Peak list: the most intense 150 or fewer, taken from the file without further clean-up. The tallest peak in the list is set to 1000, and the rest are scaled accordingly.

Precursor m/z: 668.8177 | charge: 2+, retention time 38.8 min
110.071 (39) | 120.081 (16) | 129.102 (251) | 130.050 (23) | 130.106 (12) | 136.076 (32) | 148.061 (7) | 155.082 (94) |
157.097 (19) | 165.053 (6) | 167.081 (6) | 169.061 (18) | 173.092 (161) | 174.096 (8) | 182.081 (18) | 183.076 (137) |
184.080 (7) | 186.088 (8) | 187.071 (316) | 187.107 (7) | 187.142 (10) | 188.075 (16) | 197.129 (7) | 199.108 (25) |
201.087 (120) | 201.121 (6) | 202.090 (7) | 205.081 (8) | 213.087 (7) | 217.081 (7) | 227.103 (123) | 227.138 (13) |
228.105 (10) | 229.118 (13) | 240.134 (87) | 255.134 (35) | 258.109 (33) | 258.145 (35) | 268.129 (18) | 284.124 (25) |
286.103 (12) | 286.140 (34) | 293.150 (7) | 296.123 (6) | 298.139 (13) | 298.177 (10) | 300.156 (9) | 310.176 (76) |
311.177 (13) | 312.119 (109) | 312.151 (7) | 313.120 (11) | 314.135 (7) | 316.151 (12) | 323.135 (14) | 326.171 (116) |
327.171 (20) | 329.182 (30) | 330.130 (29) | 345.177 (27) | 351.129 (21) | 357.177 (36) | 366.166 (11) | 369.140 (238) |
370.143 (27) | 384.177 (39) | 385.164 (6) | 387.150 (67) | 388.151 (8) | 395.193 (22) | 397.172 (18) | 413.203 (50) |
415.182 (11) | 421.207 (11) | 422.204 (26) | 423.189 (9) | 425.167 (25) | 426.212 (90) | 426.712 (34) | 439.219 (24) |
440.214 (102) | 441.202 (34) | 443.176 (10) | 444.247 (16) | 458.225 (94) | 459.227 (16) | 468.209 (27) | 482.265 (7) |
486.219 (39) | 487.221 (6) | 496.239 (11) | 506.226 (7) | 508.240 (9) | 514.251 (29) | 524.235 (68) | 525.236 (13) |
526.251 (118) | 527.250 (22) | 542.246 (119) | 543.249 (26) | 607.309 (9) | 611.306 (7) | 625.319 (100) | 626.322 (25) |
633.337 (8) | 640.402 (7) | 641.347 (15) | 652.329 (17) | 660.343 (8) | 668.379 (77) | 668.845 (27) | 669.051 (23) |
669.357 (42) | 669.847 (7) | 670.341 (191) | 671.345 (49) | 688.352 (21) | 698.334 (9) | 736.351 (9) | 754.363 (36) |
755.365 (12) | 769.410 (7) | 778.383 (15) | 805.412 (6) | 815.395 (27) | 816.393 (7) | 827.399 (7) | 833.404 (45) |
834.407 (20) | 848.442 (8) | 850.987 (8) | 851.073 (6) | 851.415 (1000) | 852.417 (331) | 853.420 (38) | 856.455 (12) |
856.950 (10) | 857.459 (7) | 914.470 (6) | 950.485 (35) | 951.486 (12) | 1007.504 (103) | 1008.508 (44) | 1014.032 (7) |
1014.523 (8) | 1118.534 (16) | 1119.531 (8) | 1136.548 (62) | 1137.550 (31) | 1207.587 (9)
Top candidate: EAEGVPEVSEKY
Est. probability: 0.99
Modifications: none
Chemical formula: C58H89N13O23
Bonds covered: 11 of 11
Protein match: Glutaredoxin-3 (GLRX3, O76003)
Location: 69-80
Species: Homo sapiens
Observed mass: 1335.621 Da
Peak labels: 129.102 is int GV-CO; 130.106 is int GV-CO 13C; 136.076 is immonium Y; 157.097 is int GV; 169.061 is int EG-H2O; 173.092 is a2; 174.096 is a2 13C; 182.081 is y1; 183.076 is b2-H2O; 184.080 is b2-H2O 13C; 187.071 is int EG; 187.107 is int VS; 188.075 is int EG 13C; 197.129 is int VP; 199.108 is int PE-CO; 201.087 is b2; 202.090 is b2 13C; 217.081 is int SE; 227.103 is int PE; 228.105 is int PE 13C; 229.118 is int EV; 240.134 is int EK-H2O; 258.109 is int AEG; 258.145 is int EK; 268.129 is int EGV-H2O; 286.140 is int EGV; 293.150 is y2-NH3; 298.139 is int EVS-H2O; 310.176 is y2; 311.177 is y2 13C; 312.119 is b3-H2O; 313.120 is b3-H2O 13C; 316.151 is int EVS; 326.171 is int VPE; 327.171 is int VPE 13C; 330.130 is b3; 345.177 is int SEK; 357.177 is int AEGV; 369.140 is b4-H2O; 370.143 is b4-H2O 13C; 387.150 is b4; 388.151 is b4 13C; 413.203 is int PEVS; 421.207 is y3-H2O; 426.212 is y7 2+; 426.712 is y7 2+ 13C; 439.219 is y3; 444.247 is int VSEK; 458.225 is a5; 459.227 is a5 13C; 468.209 is b5-H2O; 486.219 is b5; 487.221 is b5 13C; 508.240 is y4-H2O; 526.251 is y4; 527.250 is y4 13C; 542.246 is int PEVSE; 543.249 is int PEVSE 13C; 607.309 is y5-H2O; 625.319 is y5; 626.322 is y5 13C; 670.341 is int PEVSEK; 671.345 is int PEVSEK 13C; 736.351 is y6-H2O; 754.363 is y6; 755.365 is y6 13C; 833.404 is y7-H2O; 834.407 is y7-H2O 13C; 851.415 is y7; 852.417 is y7 13C; 853.420 is y7 13C2; 950.485 is y8; 951.486 is y8 13C; 1007.504 is y9; 1008.508 is y9 13C; 1118.534 is y10-H2O; 1119.531 is y10-H2O 13C; 1136.548 is y10; 1137.550 is y10 13C; 1207.587 is y11

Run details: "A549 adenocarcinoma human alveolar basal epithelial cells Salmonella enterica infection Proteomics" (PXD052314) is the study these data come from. Organisms in this study: Escherichia coli and Homo sapiens. Enzyme field: none; sample not digested. Acquisition details: instrument Orbitrap Exploris 480, fragmentation HCD.